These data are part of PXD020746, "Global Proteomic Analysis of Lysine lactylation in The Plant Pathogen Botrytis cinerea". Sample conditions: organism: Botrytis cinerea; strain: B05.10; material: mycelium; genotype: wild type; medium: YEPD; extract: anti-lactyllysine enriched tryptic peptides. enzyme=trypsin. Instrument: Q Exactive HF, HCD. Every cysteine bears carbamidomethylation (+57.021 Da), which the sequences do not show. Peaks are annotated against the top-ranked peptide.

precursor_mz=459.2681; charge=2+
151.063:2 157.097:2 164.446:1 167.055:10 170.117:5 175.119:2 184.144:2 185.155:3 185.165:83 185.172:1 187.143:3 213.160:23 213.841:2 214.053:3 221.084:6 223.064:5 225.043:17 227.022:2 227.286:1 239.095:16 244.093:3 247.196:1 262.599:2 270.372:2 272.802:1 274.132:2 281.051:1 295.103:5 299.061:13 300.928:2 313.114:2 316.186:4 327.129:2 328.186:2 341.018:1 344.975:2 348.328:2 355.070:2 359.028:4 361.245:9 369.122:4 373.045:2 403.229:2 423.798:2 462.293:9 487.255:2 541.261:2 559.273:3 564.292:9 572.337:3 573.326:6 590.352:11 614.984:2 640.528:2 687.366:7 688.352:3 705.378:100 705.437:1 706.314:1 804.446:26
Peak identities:
185.165,a2
213.160,b2
244.093,int DQ
316.186,int TK(hib)
328.186,b3
361.245,y2
462.293,y3
559.273,int DQTK(hib)
572.337,y4-H2O
573.326,y4-NH3
590.352,y4
687.366,y5-H2O
688.352,y5-NH3
705.378,y5
804.446,y6
Suggested sequence: LVDQTK(hib)K
Est. probability: 85%
Other possibilities: other - 15%
Chemical formula: C40H72N10O14
Matched intensity: 65%
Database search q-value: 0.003
Neutral mass: 916.522 Da